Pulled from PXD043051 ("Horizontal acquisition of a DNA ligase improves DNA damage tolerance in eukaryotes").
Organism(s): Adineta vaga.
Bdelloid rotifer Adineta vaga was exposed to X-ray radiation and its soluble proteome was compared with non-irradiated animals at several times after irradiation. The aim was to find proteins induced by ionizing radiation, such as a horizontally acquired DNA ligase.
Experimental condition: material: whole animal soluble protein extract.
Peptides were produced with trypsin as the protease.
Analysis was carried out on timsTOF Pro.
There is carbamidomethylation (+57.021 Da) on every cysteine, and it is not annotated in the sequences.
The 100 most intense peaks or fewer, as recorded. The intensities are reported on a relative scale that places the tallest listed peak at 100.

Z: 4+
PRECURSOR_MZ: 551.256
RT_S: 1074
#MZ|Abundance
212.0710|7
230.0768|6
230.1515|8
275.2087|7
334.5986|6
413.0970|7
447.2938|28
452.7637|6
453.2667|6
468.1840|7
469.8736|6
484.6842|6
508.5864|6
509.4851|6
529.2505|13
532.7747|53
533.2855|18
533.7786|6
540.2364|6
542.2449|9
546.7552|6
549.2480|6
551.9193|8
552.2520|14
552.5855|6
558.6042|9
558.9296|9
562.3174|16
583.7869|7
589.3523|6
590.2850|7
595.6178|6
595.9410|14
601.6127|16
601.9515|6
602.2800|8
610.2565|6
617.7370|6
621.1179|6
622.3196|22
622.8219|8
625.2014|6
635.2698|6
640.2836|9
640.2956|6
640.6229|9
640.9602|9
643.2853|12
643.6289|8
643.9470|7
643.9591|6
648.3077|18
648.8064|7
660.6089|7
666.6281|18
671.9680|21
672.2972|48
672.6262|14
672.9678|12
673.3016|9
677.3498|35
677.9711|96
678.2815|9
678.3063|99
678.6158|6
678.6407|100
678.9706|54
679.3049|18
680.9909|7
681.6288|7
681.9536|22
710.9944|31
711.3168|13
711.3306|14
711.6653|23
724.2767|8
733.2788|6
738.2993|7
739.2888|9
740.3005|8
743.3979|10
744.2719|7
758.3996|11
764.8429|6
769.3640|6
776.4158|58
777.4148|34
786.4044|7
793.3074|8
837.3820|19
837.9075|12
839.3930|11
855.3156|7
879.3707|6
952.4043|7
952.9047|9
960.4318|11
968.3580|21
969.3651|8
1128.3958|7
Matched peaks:
m/z 275.2087: y2
m/z 447.2938: y4
m/z 562.3174: y5
m/z 677.3498: y6
m/z 776.4158: y7
m/z 452.7637: y8²⁺
m/z 532.7747: y9²⁺
m/z 590.2850: y10²⁺
m/z 558.6042: y14³⁺
m/z 601.6127: y15³⁺
m/z 677.9711: y17³⁺
m/z 710.9944: y18³⁺
m/z 758.3996: y7-H2O
m/z 546.7552: p-H2O⁴⁺
m/z 453.2667: y8²⁺ M+1
m/z 601.9515: y15³⁺ M+1
m/z 678.3063: y17³⁺ M+1
m/z 678.6407: y17³⁺ M+2
m/z 678.9706: y17³⁺ M+3
m/z 711.3306: y18³⁺ M+1
m/z 711.6653: y18³⁺ M+2
m/z 777.4148: y7 M+1
Call: AVNDEHELDDCKVDDATKK
How sure: confident
PTMs: only the fixed ones | Theoretical neutral mass: 2200.9906 Da | Explained intensity: 48% | Bonds covered: 12 of 18 | Neutral mass: 2200.995 Da